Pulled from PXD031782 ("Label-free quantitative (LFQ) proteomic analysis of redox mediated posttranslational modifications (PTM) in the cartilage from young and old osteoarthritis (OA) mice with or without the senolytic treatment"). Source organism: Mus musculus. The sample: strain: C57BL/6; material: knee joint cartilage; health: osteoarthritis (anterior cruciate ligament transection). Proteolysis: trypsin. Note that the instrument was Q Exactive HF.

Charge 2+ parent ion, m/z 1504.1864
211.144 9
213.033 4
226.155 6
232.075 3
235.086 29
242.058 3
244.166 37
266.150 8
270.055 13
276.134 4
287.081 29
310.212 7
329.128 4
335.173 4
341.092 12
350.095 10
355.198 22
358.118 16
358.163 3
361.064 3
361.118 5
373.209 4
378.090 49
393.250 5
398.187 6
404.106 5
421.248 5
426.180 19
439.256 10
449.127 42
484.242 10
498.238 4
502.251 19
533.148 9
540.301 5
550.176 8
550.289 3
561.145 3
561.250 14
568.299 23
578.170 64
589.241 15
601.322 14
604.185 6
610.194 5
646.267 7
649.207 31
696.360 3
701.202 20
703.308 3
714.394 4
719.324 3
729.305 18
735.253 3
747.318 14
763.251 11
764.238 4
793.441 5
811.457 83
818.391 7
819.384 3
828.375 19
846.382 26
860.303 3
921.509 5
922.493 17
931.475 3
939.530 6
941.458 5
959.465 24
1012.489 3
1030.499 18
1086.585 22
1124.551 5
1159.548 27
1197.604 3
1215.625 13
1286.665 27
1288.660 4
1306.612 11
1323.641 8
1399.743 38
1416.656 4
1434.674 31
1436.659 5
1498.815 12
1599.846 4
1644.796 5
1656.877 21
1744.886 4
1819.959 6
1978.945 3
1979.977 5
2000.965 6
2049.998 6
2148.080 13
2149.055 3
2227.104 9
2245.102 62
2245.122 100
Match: [Carbamidomethyl]-C[Carbamidomethyl]C[Carbamidomethyl]AEANPPAC[Carbamidomethyl]YGTVLAEFQPLVEEPK
Confidence: probable, 90%
Chemical formula: C130H199N33O43S3
Matched intensity: 60%
Bonds covered: 19 of 25
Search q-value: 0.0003
Source protein: Albumin (Alb, P07724)
Measured neutral mass: 3006.358 Da
Stretches of unproven order: C1-C2, P8-A9, G12-T13, F18-Q19, P20-L21, P25-K26
Identified fragments: 211.14 -> PL internal, 226.16 -> y2-H2O, 232.08 -> C[Carbamidomethyl]A internal, 244.17 -> y2, 266.15 -> PPA internal, 276.13 -> FQ internal, 310.21 -> PLV internal, 329.13 -> PAC[Carbamidomethyl] internal, 350.10 -> a2, 355.20 -> y3-H2O, 358.16 -> VEE internal, 361.12 -> C[Carbamidomethyl]AE internal, 373.21 -> y3, 378.09 -> b2, 426.18 -> PPAC[Carbamidomethyl] internal, 439.26 -> PLVE internal, 449.13 -> b3, 484.24 -> y4-H2O, 502.25 -> y4, 550.18 -> a4, 568.30 -> PLVEE internal, 578.17 -> b4, 589.24 -> PPAC[Carbamidomethyl]Y internal, 601.32 -> y5, 646.27 -> PPAC[Carbamidomethyl]YG internal, 649.21 -> b5, 735.25 -> a6, 763.25 -> b6, 793.44 -> y7-H2O, 811.46 -> y7, 860.30 -> b7, 921.51 -> y8-H2O, 922.49 -> y8-NH3, 1086.59 -> y9, 1215.63 -> y10, 1286.67 -> y11, 1399.74 -> y12, 1498.82 -> y13, 1656.88 -> y15, 1819.96 -> y16, 1979.98 -> y17, 2148.08 -> y19, 2227.10 -> y20-H2O, 2245.12 -> y20